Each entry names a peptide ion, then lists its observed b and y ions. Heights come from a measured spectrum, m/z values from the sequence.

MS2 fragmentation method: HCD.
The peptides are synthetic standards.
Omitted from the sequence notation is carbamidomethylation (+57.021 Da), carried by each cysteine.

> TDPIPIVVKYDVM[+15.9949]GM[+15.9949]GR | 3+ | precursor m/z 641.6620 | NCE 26
[217.082, 12] = b_2
[314.135, 13] = b_3
[427.219, 9] = b_4
[544.747, 3] = y_9^2
[594.281, 1] = y_10^2
[643.815, 8] = y_11^2
[748.884, 100] = y_13^2
[805.426, 3] = y_14^2
[853.952, 19] = y_15^2
[960.391, 6] = y_8
[1187.555, 3] = y_10

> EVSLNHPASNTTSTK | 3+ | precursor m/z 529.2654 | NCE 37
[147.113, 16] = y_1
[229.118, 6] = b_2
[248.160, 14] = y_2
[335.193, 16] = y_3
[436.240, 15] = y_4
[453.730, 12] = y_9^2
[522.259, 13] = y_10^2
[537.288, 11] = y_5
[579.281, 8] = y_11^2
[635.823, 3] = y_12^2
[651.331, 7] = y_6
[679.339, 19] = y_13^2
[680.336, 2] = b_6
[720.342, 3] = b_14^2
[728.873, 1] = y_14^2
[738.363, 16] = y_7
[809.400, 15] = y_8
[906.453, 100] = y_9
[1043.512, 3] = y_10
[1157.555, 2] = y_11

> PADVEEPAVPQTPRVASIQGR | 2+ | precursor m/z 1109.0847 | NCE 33
[169.097, 5] = b_2
[175.119, 9] = y_1
[232.140, 3] = y_2
[284.124, 20] = b_3
[360.199, 1] = y_3
[383.193, 10] = b_4
[473.283, 1] = y_4
[512.235, 11] = b_5
[560.315, 2] = y_5
[631.352, 5] = y_6
[641.278, 25] = b_6
[655.370, 15] = y_12^2
[704.905, 2] = y_13^2
[730.421, 4] = y_7
[738.330, 2] = b_7
[788.950, 95] = y_15^2
[809.368, 10] = b_8
[853.471, 33] = y_16^2
[908.436, 17] = b_9
[917.992, 5] = y_17^2
[967.526, 100] = y_18^2
[983.574, 6] = y_9
[1025.040, 9] = y_19^2
[1309.734, 12] = y_12

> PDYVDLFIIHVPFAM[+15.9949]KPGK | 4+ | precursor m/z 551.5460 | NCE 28
[147.113, 5] = y_1
[204.134, 5] = y_2
[213.087, 50] = b_2
[288.662, 5] = y_5^2
[301.187, 29] = y_3
[324.181, 9] = y_6^2
[376.150, 24] = b_3
[376.539, 20] = y_10^3
[414.234, 32] = y_11^3
[429.282, 10] = y_4
[446.241, 37] = y_8^2
[451.929, 19] = y_12^3
[475.219, 16] = b_4
[495.776, 19] = y_9^2
[500.951, 37] = y_13^3
[564.305, 77] = y_10^2
[576.317, 16] = y_5
[590.246, 77] = b_5
[607.316, 24] = b_10^2
[620.847, 65] = y_11^2
[647.354, 23] = y_6
[656.850, 37] = b_11^2
[664.366, 17] = y_17^3
[677.389, 100] = y_12^2
[703.330, 60] = b_6
[705.377, 9] = b_12^2
[750.923, 82] = y_13^2
[778.911, 8] = b_13^2
[807.465, 14] = y_14^2
[814.430, 7] = b_14^2
[850.398, 52] = b_7
[864.979, 50] = y_15^2
[891.476, 92] = y_8
[914.513, 19] = y_16^2
[963.482, 16] = b_8
[990.544, 12] = y_9

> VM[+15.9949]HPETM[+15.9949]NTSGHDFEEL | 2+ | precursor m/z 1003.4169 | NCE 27
[247.111, 9] = b_2
[261.145, 3] = y_2
[384.170, 67] = b_3
[390.187, 4] = y_3
[537.255, 5] = y_4
[610.265, 8] = b_5
[677.779, 15] = b_12^2
[711.313, 3] = b_6
[735.293, 50] = b_13^2
[789.341, 16] = y_6
[808.827, 35] = b_14^2
[811.836, 21] = y_14^2
[846.363, 14] = y_7
[858.348, 4] = b_7
[873.348, 84] = b_15^2
[880.365, 90] = y_15^2
[933.395, 11] = y_8
[937.870, 100] = b_16^2
[953.883, 15] = y_16^2
[972.391, 7] = b_8
[1034.443, 6] = y_9
[1073.439, 5] = b_9
[1148.485, 9] = y_10
[1160.471, 6] = b_10
[1217.493, 8] = b_11
[1295.521, 3] = y_11
[1354.551, 8] = b_12
[1396.568, 11] = y_12
[1469.578, 5] = b_13
[1525.611, 7] = y_13
[1622.664, 82] = y_14
[1759.723, 8] = y_15

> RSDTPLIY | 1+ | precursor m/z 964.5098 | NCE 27
[244.140, 8] = b_2
[295.165, 2] = y_2
[359.167, 100] = b_3
[460.215, 40] = b_4
[505.302, 5] = y_4
[670.352, 8] = b_6
[783.436, 56] = b_7

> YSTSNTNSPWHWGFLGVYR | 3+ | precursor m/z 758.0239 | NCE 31
[175.119, 18] = y_1
[251.103, 29] = b_2
[338.182, 10] = y_2
[437.251, 3] = y_3
[494.272, 27] = y_4
[567.796, 31] = y_9^2
[607.356, 18] = y_5
[660.835, 6] = y_10^2
[709.362, 55] = y_11^2
[752.878, 36] = y_12^2
[754.425, 12] = y_6
[809.899, 28] = y_13^2
[811.446, 93] = y_7
[860.423, 47] = y_14^2
[917.445, 39] = y_15^2
[960.961, 68] = y_16^2
[997.525, 100] = y_8
[1011.484, 54] = y_17^2
[1055.000, 44] = y_18^2
[1134.584, 37] = y_9
[1320.664, 11] = y_10
[1417.716, 31] = y_11
[1504.748, 4] = y_12

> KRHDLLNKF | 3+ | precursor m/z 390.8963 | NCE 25
[166.086, 100] = y_1
[211.635, 10] = b_3^2
[261.158, 2] = y_4^2
[269.148, 47] = b_4^2
[285.203, 5] = b_2
[294.181, 15] = y_2
[325.690, 38] = b_5^2
[375.213, 2] = y_6^2
[382.232, 25] = b_6^2
[408.224, 26] = y_3
[422.262, 7] = b_3
[439.254, 43] = b_7^2
[443.743, 7] = y_7^2
[503.301, 52] = b_8^2
[521.308, 35] = y_4
[521.793, 9] = y_8^2
[537.289, 16] = b_4
[634.392, 20] = y_5
[650.373, 10] = b_5
[749.419, 5] = y_6
[763.457, 12] = b_6
[877.500, 13] = b_7

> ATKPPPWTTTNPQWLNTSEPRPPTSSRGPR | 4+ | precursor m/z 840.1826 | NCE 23
[173.092, 6] = b_2
[175.119, 5] = y_1
[301.187, 35] = b_3
[329.193, 5] = y_3
[398.240, 24] = b_4
[403.227, 29] = y_11^3
[508.934, 9] = y_14^3
[584.643, 5] = y_16^3
[598.309, 13] = b_11^2
[604.336, 34] = y_11^2
[646.670, 19] = y_17^3
[668.858, 14] = y_12^2
[710.865, 11] = b_13^2
[712.374, 34] = y_13^2
[721.707, 83] = y_19^3
[759.721, 13] = y_20^3
[762.898, 36] = y_14^2
[778.425, 7] = b_7
[793.404, 23] = y_21^3
[803.904, 12] = b_14^2
[819.919, 100] = y_15^2
[827.086, 6] = y_22^3
[834.424, 31] = b_22^3
[860.446, 8] = b_15^2
[860.769, 8] = y_23^3
[876.461, 68] = y_16^2
[955.146, 16] = y_25^3
[969.501, 45] = y_17^2
[987.497, 37] = y_26^3
[1019.848, 91] = y_27^3
[1033.530, 7] = y_18^2
[1082.056, 23] = y_19^2
[1195.611, 24] = b_11
[1420.722, 6] = b_13